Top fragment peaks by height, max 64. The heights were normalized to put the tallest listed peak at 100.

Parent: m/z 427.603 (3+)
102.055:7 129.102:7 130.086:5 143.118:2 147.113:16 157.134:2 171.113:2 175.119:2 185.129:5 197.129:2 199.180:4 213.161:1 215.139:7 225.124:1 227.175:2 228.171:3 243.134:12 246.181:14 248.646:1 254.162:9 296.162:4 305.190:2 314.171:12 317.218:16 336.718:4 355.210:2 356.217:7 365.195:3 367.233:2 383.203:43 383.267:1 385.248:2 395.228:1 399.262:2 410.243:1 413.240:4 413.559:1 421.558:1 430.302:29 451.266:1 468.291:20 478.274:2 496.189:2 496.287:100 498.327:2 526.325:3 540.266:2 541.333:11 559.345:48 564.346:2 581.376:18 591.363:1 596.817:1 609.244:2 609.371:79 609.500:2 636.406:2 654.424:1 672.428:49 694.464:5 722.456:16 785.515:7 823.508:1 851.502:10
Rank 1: RPELLLELAVK
Confidence: 99%
Alternatives: none in contention
Modified residues: none | Backbone bonds with an ion: 9 of 10 | Species: Akkermansia muciniphila | Measured neutral mass: 1279.787 Da
Ion assignments: 496.287: b4 | 609.371: b5 | 672.428: y6 | 559.345: y5 | 383.203: b3 | 430.302: y4 | 468.291: a4 | 581.376: a5 | 147.113: y1 | 722.456: b6 | 317.218: y3 | 246.181: y2 | 243.134: int. EL | 314.171: int. ELA | 541.333: y5-18 | 851.502: b7 | 254.162: b2 | 129.102: y1-18 | 785.515: y7 | 356.217: int. ELL | 215.139: int. EL-28 | 102.055: immonium E | 130.086: y1-17 | 694.464: a6 | 185.129: int. LA | 199.180: int. LL-28 | 413.240: int. ELAV | 296.162: int. ELA-18 | 336.718: y6^2 | 228.171: y2-18 | 365.195: b3-18 | 143.118: int. AV-28 | 305.190: b5^2 | 157.134: int. LA-28 | 478.274: b4-18 | 227.175: int. LL | 355.210: a3 | 171.113: int. AV | 591.363: b5-18 | 654.424: y6-18 | 823.508: a7 | 248.646: b4^2 | 225.124: int. EL-18

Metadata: The material is from Akkermansia muciniphila ATCC BAA-835. Sample conditions: strain: MucT (ATCC BAA-835); material: cells; medium: basal medium; treatment: vehicle control; time: 21 h. enzyme=trypsin. Run on Orbitrap Exploris 480, fragmented with HCD.